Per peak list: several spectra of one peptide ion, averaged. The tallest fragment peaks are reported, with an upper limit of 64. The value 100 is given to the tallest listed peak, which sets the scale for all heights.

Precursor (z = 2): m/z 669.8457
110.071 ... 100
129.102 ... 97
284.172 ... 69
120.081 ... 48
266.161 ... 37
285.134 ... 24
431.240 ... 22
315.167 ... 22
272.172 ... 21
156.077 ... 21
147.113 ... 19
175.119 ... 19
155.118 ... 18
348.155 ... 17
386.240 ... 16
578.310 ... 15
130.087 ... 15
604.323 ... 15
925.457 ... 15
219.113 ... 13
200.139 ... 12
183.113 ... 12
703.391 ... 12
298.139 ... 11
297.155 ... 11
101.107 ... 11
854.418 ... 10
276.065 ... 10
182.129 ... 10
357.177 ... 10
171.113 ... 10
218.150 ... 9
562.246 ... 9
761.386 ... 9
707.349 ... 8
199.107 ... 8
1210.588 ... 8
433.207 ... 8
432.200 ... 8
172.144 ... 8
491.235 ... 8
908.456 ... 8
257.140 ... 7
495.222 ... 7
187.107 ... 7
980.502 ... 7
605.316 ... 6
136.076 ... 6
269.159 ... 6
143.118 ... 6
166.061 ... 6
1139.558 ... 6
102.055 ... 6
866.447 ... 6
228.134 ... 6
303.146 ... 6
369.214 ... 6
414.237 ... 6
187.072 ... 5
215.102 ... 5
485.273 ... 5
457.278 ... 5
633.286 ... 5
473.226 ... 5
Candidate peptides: {"KADVAFEFFHK": 0.99}
Formula: C65H91N15O16
Matched intensity: 78%
Cleavages seen: 10 of 10
From protein: Xylose isomerase (xylA, P00944)
Residues: 82-92
Species: Escherichia coli
Peak identities: 101.107: a1; 102.055: imm(E); 110.071: imm(H); 120.081: imm(F); 129.102: y1-H2O; 130.087: y1-NH3; 143.118: VA-CO internal; 147.113: y1; 171.113: VA internal; 172.144: a2; 182.129: b2-H2O; 183.113: b2-NH3; 187.072: AD internal; 187.107: DV-CO internal; 200.139: b2; 215.102: DV internal; 219.113: AF internal; 257.140: FH-CO internal; 266.161: y2-H2O; 284.172: y2; 285.134: FH internal; 297.155: b3-H2O; 298.139: b3-NH3; 315.167: b3; 348.155: AFE internal; 357.177: ADVA internal; 386.240: a4; 414.237: b4; 431.240: y3; 432.200: FFH internal; 433.207: DVAF internal; 457.278: a5; 485.273: b5; 495.222: AFEF internal; 578.310: y4; 707.349: y5; 761.386: b7; 854.418: y6; 908.456: b8; 925.457: y7; 1139.558: y9; 1210.588: y10

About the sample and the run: Organism: Escherichia coli. Spectra were acquired by HCD fragmentation.